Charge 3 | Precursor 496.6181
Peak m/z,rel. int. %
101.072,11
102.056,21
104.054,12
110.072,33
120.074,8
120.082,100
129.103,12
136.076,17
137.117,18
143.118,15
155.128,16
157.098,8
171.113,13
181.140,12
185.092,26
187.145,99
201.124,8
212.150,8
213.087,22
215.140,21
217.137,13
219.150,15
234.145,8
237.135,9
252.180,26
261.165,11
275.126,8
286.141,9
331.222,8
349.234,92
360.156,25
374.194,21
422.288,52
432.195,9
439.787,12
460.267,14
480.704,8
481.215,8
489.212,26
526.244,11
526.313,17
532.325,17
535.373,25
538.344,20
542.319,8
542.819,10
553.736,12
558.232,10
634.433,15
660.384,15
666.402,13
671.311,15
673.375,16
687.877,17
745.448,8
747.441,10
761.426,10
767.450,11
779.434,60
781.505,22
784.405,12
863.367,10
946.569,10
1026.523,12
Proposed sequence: LGSFHELLLEPPK(+8.01) 99%
Modified residues: a heavy SILAC label on K13; Molecular formula: C64[13C]6H110N14[15N]2O19; Calculated monoisotopic mass: 1486.8275 Da; Error: +3.3 ppm; Matched intensity: 34%; From protein: Serine/threonine-protein phosphatase 6 regulatory subunit 3 (PPP6R3, Q5H9R7); Residues: 313-325; Protein's organism: Homo sapiens
Peaks accounted for: 102.06 [E immonium] | 110.07 [H immonium] | 120.08 [F immonium] | 137.12 [y1-18] | 143.12 [a2] | 155.13 [y1] | 171.11 [b2] | 252.18 [y2] | 331.22 [y3-18] | 349.23 [y3] | 460.27 [y4-18] | 542.32 [y9^2] | 671.31 [b6] | 687.88 [y12^2] | 784.41 [b7] | 946.57 [y8]

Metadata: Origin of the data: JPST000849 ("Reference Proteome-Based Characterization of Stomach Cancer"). Sample organism: Homo sapiens. Quantitative proteomic characterization of stomach (gastric) cancer cell lines using a SILAC-labelled reference proteome as an internal standard. Several gastric cancer cell lines (SNU-1, SNU-5, SNU-16, MKN-45, MKN-74) were analysed with replicates and peptide fractionation. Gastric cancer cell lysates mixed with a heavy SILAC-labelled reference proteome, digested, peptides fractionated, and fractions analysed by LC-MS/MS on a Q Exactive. Conditions of this sample: strain: SNU-16; material: cells; health: stomach cancer; fraction: fraction 6. The protease used was trypsin. Acquisition details: instrument Q Exactive, fragmentation HCD.